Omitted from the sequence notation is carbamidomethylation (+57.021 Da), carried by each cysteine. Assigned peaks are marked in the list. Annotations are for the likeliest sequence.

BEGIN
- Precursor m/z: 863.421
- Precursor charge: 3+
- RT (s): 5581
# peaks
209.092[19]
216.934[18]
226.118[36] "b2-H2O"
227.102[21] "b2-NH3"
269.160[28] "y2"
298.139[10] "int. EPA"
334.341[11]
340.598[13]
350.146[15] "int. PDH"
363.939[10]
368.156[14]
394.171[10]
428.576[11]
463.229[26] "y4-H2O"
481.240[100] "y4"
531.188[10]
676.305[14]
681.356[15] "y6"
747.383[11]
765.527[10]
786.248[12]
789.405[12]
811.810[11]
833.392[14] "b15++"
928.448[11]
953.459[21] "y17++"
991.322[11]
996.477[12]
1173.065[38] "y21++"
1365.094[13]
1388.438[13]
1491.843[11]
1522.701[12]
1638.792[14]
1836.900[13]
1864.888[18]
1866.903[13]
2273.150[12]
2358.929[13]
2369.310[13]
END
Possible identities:
  DKPENVDVDREPAEALETVPDHI (prob. 0.90)
PTMs: none | Intensity explained: 47% | Cleavages seen: 6 of 22 | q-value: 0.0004 | Protein: 6-phosphofructo-2-kinase/fructose-2,6-bisphosphatase-like (LOC115584966, A0A671YZI7) | Protein positions: 451-473 | Neutral mass: 2587.241 Da

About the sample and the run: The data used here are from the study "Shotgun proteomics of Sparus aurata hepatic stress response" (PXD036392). The sample under study is from Sparus aurata. Proteins were proteolysed with trypsin. Measurements were performed with Q Exactive as the instrument.